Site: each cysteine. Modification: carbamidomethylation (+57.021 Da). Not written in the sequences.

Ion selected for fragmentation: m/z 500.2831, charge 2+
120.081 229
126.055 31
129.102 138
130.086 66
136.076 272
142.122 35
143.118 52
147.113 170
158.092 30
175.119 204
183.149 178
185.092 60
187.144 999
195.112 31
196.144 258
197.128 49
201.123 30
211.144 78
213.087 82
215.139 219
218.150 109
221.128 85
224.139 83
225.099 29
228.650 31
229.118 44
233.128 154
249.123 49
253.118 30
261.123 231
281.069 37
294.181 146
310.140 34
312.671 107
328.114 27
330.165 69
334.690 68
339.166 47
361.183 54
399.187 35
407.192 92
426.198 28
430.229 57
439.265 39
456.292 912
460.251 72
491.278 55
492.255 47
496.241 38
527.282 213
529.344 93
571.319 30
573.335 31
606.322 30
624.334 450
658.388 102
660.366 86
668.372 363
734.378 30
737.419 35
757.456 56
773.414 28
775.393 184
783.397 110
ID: QNVEALVAR [good, 90%]
Elemental formula: C42H74N14O14 | Matched intensity: 7% | Backbone bonds with an ion: 4 of 8 | From protein: Tetratricopeptide repeat protein 14 (TTC14, Q96N46) | Protein's organism: Homo sapiens | Observed mass: 998.552 Da | Residues the ladder does not order: Q1-N2, A5-A8
Matched peaks: 175.119 = y1; 529.344 = y5; 658.388 = y6; 757.456 = y7; 158.092 = y1-NH3; 225.099 = b2-H2O; 491.278 = precursor-H2O^2+
Another precursor seems to contribute: YPIPPPDAK (2+, m/z 499.27): 147.113 = y1; 218.150 = y2; 261.123 = b2; 430.229 = y4; 527.282 = y5; 624.334 = y6; 737.419 = y7

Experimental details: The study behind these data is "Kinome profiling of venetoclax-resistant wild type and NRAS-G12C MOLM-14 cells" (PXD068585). The analysed material came from Homo sapiens. Conditions of this sample: strain: MOLM-14; material: cells; genotype: NRAS G12C; extract: multiplexed kinase inhibitor bead enrichment. Digestion of the proteins employed trypsin. The spectra come from Q Exactive HF, and fragmentation was by HCD.